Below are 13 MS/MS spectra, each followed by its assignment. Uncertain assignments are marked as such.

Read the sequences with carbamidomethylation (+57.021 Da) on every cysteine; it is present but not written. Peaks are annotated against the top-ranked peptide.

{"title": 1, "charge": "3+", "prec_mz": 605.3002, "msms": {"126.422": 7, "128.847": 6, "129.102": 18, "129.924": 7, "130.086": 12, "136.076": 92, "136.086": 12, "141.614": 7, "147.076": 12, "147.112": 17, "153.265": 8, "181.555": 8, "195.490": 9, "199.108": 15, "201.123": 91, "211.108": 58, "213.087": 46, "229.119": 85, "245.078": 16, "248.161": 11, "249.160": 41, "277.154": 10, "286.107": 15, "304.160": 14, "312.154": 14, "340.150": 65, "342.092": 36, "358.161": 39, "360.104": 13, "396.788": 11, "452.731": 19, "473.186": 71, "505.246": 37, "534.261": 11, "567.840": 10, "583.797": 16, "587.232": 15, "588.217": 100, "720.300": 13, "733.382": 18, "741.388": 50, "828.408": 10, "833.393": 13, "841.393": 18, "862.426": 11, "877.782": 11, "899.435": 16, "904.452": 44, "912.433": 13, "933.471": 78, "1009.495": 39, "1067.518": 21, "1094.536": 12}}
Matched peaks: no assignments
Matches: no peptide assigned

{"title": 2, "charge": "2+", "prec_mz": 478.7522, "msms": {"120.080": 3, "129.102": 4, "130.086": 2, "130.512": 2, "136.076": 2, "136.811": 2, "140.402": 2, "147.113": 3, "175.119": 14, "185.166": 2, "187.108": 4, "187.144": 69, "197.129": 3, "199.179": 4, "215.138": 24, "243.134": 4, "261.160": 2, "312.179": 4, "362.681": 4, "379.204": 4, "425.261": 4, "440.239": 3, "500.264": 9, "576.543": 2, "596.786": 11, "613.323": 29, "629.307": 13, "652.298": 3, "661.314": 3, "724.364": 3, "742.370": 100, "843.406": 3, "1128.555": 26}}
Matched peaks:
* 175.119 = y1 +R
* 312.179 = y2 +H
* 425.261 = y3 +I
* 613.323 = y5 +GM
* 742.370 = y6 +E
* 215.138 = b2 +TI
* 362.681 = y6-H2O^2+
* 197.129 = b2-H2O
* 187.144 = a2
* 243.134 = int. IE
Matches:
- TIEGMIHR | high
Molecular formula: C40H69N13O12S | Calculated monoisotopic mass: 955.4909 Da

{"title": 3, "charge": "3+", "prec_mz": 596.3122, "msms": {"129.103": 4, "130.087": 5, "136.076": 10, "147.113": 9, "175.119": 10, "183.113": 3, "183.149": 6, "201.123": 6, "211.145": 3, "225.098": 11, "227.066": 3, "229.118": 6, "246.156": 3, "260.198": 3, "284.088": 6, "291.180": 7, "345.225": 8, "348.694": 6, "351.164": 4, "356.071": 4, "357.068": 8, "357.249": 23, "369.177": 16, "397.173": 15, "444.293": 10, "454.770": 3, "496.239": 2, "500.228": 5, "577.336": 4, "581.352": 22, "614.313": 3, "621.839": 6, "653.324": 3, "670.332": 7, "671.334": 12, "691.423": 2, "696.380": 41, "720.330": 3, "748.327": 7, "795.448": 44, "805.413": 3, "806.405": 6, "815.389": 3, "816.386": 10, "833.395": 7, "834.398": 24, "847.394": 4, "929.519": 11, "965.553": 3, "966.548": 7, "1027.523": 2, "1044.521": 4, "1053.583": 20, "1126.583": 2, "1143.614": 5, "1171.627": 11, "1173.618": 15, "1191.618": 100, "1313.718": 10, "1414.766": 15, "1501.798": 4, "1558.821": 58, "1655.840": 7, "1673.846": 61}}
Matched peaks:
* 175.119 = y1 +R
* 929.519 = y7
* 1143.614 = y9 +VD
* 621.839 = y10^2+ +V
* 1313.718 = y11 +A
* 1414.766 = y12 +T
* 1501.798 = y13 +S
* 1558.821 = y14 +G
* 1673.846 = y15 +D
* 229.118 = b2 +LD
* 1027.523 = y8-NH3
* 1126.583 = y9-NH3
* 1655.840 = y15-H2O
* 201.123 = a2
Matches:
- LDGSTAVVDRQELIDR | high
Molecular formula: C74H127N23O28 | Calculated monoisotopic mass: 1785.9221 Da

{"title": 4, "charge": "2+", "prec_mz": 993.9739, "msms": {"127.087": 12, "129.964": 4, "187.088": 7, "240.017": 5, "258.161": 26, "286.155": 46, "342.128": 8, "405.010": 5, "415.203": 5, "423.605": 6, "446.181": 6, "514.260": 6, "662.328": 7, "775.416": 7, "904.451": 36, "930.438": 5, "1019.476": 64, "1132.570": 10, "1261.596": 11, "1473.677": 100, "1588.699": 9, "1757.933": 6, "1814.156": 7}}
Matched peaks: no assignments
Matches: no confident match

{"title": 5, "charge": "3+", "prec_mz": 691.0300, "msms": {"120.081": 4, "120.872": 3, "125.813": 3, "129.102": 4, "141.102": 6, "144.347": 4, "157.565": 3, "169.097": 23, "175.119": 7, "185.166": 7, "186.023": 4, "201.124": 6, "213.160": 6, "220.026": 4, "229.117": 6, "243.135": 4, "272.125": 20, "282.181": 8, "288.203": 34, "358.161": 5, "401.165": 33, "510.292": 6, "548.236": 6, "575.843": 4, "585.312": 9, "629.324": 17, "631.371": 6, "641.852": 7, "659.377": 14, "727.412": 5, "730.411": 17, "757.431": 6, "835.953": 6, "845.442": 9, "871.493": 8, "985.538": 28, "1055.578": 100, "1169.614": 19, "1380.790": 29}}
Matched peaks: no assignments
Matches: unknown

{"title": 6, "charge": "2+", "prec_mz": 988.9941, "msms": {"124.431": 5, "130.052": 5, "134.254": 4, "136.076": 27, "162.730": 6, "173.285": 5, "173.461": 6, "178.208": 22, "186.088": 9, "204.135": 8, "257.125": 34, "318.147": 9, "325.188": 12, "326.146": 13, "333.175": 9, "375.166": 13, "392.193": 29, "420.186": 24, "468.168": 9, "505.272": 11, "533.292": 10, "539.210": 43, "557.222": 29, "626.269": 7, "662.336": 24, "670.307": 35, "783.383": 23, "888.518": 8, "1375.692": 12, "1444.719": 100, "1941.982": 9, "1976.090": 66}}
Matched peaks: no assignments
Matches: no reliable match

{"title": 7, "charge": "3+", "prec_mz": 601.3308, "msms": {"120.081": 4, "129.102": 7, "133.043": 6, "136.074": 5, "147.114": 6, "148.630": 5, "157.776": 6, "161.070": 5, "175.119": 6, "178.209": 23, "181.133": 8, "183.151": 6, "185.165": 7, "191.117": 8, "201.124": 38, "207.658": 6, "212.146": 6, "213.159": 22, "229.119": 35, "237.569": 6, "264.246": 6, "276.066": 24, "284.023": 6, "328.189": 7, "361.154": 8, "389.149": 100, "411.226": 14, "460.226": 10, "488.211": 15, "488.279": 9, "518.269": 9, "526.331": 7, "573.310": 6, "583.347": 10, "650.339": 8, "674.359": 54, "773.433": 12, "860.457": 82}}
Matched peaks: no assignments
Matches: not identified

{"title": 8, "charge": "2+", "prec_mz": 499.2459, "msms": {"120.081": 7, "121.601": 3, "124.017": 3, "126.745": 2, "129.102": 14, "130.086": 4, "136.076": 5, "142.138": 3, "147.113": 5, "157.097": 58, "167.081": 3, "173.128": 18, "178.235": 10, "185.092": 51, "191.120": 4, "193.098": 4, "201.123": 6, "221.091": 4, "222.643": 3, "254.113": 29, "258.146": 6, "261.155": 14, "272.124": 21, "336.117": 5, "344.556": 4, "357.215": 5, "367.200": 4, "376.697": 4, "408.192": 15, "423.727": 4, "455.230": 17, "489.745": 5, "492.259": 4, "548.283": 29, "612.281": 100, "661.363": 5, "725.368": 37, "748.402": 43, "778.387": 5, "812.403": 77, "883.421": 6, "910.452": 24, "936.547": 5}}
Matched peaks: no assignments
Matches: unassigned

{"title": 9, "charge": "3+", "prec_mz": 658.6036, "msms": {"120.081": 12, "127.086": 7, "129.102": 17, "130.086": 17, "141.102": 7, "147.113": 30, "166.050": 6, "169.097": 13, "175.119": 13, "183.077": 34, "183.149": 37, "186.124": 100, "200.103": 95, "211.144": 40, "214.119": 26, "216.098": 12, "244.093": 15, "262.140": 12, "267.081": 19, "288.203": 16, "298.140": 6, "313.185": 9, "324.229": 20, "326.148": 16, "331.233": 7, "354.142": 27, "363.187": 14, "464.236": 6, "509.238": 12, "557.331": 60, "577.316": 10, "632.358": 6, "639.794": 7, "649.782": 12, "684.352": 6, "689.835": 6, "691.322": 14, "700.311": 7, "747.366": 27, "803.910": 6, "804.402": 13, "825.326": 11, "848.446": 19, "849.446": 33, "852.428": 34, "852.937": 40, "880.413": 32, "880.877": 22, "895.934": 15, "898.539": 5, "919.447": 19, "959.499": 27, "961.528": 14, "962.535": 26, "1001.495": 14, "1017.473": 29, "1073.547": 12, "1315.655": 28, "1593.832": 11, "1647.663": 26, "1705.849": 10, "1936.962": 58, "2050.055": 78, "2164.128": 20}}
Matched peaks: no assignments
Matches: not identified

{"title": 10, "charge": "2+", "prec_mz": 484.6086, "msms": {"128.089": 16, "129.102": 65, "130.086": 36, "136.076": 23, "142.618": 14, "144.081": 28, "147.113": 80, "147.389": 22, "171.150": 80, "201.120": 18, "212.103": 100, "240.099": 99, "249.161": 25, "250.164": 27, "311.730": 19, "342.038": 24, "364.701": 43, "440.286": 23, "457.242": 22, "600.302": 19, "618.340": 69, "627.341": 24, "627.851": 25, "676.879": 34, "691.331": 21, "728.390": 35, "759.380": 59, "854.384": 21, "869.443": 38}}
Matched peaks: no assignments
Matches: no confident match

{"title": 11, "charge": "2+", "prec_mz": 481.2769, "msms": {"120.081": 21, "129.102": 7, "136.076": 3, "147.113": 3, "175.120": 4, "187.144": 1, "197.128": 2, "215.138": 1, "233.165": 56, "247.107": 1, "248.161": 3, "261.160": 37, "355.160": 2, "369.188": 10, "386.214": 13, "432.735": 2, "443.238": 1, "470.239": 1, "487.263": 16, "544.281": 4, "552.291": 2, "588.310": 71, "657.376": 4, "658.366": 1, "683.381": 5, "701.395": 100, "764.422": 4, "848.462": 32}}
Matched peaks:
* 175.120 = y1 +R
* 386.214 = y3 +PN
* 487.263 = y4 +T
* 588.310 = y5 +T
* 701.395 = y6 +I
* 848.462 = y7 +F
* 261.160 = b2 +IF
* 369.188 = y3-NH3
* 470.239 = y4-NH3
* 683.381 = y6-H2O
* 233.165 = a2
* 187.144 = int. IT-CO
* 197.128 = int. IT-H2O
* 215.138 = int. IT
* 120.081 = immonium F
Matches:
- IFITTPNR | very high
Molecular formula: C44H72N12O12 | Calculated monoisotopic mass: 960.5393 Da

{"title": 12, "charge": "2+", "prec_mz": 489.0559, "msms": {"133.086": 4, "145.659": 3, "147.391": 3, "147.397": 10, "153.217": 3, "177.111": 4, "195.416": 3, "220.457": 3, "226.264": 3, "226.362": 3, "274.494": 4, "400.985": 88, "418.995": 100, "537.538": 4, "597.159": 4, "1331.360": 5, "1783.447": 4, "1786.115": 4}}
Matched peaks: no assignments
Matches: not identified

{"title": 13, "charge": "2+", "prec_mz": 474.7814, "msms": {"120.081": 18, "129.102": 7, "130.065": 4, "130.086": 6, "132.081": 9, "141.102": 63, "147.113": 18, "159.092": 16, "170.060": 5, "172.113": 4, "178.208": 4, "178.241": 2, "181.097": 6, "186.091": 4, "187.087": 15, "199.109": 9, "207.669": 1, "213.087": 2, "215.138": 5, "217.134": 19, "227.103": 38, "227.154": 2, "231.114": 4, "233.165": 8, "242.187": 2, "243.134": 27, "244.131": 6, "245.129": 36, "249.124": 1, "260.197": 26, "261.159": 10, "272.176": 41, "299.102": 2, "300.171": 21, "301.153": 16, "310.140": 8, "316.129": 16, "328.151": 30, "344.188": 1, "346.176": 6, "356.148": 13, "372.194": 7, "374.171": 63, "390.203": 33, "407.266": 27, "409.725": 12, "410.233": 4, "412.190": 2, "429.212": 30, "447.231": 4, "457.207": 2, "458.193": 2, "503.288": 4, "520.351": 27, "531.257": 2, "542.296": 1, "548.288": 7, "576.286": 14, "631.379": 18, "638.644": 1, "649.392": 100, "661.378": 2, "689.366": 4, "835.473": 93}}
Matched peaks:
* 147.113 = y1 +K
* 260.197 = y2 +I
* 407.266 = y3 +F
* 520.351 = y4 +L
* 649.392 = y5 +E
* 835.473 = y6 +W
* 300.171 = b2 +LW
* 429.212 = b3 +E
* 542.296 = b4 +L
* 689.366 = b5 +F
* 129.102 = y1-H2O
* 130.086 = y1-NH3
* 242.187 = y2-H2O
* 631.379 = y5-H2O
* 409.725 = y6-NH3^2+
* 272.176 = a2
* 215.138 = int. EL-CO
* 233.165 = int. LF-CO
* 243.134 = int. EL
* 261.159 = int. LF
* 316.129 = int. WE
* 372.194 = int. ELF-H2O
* 390.203 = int. ELF
* 503.288 = int. ELFI
* 576.286 = int. WELF
* 120.081 = immonium F
* 159.092 = immonium W
Matches:
- LWELFIK | high
Molecular formula: C49H73N9O10 | Calculated monoisotopic mass: 947.5480 Da

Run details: Species listed for the study: Spodoptera frugiperda and Trichoplusia ni. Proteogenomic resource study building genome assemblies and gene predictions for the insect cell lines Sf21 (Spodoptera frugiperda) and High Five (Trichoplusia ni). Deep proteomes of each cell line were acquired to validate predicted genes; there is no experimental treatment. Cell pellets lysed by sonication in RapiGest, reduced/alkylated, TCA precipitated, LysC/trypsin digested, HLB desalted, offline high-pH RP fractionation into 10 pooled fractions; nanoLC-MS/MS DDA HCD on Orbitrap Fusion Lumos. Digestion of the proteins employed trypsin. Where isotope peaks gave a fragment's charge, it was converted to its singly charged m/z.